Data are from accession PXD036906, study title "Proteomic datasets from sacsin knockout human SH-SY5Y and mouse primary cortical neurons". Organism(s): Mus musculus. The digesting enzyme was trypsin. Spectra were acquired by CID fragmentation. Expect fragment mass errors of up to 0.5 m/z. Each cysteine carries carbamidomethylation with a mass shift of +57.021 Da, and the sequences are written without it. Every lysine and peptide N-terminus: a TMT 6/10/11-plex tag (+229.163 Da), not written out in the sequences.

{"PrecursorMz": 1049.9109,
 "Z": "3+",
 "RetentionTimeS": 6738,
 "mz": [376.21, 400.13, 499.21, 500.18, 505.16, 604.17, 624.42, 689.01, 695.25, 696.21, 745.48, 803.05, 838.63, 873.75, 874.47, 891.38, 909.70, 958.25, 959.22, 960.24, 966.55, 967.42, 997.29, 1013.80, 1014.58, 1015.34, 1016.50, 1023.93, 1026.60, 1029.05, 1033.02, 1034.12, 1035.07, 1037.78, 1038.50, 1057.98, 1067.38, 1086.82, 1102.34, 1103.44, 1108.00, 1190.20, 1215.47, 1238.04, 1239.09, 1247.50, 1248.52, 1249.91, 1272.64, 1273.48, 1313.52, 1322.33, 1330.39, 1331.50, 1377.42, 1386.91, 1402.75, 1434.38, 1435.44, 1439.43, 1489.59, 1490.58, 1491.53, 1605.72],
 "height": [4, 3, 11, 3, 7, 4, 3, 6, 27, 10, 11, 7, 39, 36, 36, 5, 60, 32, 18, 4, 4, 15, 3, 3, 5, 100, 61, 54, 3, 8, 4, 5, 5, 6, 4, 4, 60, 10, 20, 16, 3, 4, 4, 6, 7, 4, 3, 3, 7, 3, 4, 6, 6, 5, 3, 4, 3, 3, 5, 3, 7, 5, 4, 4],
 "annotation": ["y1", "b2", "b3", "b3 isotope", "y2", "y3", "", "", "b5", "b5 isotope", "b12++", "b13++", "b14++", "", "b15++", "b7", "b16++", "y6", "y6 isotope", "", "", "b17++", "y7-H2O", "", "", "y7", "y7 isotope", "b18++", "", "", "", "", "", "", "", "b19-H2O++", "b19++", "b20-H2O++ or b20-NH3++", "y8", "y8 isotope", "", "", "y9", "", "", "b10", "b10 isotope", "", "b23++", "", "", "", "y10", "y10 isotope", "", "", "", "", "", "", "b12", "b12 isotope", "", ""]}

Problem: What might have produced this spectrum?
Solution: VAVPVPVQEVEIDAAADLSGPQEVEK
P(correct): 99%

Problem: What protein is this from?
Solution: NudC domain-containing protein 3 (Nudcd3, Q8R1N4), residues 106 to 131.

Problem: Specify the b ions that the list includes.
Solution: b2, b3, b5, b7, b10, b12, b13, b14, b15, b16, b17, b18, b19 and b23.

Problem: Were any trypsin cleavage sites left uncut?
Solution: The peptide contains none.

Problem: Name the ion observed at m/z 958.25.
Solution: The peak at m/z 958.25 belongs to y6, i.e. the last 6 residues (PQEVEK), charge 1+.